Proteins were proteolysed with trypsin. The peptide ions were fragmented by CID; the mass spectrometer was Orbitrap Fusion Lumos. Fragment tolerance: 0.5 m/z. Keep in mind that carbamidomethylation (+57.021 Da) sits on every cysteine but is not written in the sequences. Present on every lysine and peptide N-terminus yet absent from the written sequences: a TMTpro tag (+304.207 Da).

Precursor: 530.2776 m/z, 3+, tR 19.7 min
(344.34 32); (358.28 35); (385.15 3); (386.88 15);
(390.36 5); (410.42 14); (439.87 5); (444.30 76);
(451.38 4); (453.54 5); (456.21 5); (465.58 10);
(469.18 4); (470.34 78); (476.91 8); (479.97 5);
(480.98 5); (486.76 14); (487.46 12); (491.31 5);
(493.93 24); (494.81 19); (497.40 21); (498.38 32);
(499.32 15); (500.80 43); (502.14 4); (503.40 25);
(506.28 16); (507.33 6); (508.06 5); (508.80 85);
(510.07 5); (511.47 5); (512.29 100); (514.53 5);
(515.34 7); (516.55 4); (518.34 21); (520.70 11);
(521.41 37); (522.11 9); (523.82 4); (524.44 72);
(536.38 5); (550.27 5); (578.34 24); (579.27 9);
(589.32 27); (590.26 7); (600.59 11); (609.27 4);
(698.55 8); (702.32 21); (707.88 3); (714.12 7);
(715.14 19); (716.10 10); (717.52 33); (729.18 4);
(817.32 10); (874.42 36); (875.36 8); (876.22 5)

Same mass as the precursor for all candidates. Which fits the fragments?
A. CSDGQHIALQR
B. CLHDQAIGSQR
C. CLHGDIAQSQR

Answer: C (CLHGDIAQSQR). Matches (b and y ions) = 5 for A, 11 for B and 17 for C.

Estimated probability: 0.99
Identified fragments: 358.28 is b3^2; 386.88 is b4^2; 444.30 is b5^2; 497.40 is y9-H2O^2; 500.80 is b6^2; 506.28 is y9^2; 518.34 is y4; 524.44 is parent-H2O^3; 536.38 is b7^2; 578.34 is b2; 579.27 is b2 13C; 589.32 is y5; 590.26 is y5 13C; 600.59 is b8^2; 702.32 is y6; 707.88 is b10^2; 817.32 is y7; 874.42 is y8; 875.36 is y8 13C